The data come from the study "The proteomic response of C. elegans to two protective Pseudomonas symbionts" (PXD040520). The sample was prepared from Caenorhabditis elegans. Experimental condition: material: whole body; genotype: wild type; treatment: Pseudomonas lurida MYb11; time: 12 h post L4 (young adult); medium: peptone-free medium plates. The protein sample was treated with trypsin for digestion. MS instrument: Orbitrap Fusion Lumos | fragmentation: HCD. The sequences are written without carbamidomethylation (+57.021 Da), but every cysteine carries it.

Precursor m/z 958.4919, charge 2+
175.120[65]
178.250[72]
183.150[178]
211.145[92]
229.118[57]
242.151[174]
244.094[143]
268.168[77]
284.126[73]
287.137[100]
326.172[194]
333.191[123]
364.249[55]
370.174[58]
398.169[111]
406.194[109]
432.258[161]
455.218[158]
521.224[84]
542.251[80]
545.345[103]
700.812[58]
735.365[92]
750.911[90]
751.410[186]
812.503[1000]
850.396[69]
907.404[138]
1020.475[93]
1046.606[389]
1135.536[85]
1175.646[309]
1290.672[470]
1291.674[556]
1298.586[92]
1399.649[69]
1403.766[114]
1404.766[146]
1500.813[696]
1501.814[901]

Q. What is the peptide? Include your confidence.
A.
1) TAGGEPLDESFPAVIVASR - high, 99%

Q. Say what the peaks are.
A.
mz,ion
175.120,y1
183.150,int. PL-CO
211.145,int. PL
229.118,int. LD
244.094,int. GGE
268.168,int. PAV
284.126,int. GEP
287.137,b4
326.172,int. PLD
333.191,y3
398.169,b5-H2O
432.258,y4
455.218,int. EPLD
542.251,int. PLDES
545.345,y5
750.911,y14++
812.503,y8
1046.606,y10
1175.646,y11
1290.672,y12
1291.674,y12 isotope
1403.766,y13
1404.766,y13 isotope
1500.813,y14
1501.814,y14 isotope

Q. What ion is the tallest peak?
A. m/z 812.503 is identified as y8, representing the last 8 residues (PAVIVASR), charge 1+.

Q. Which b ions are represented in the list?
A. b4.

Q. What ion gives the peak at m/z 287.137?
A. The signal at m/z 287.137 is annotated b4: the first 4 residues (TAGG), charge 1+.

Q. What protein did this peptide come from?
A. dolichyl-phosphate beta-glucosyltransferase (algn-5, Q8WSL9), residues 197 to 215.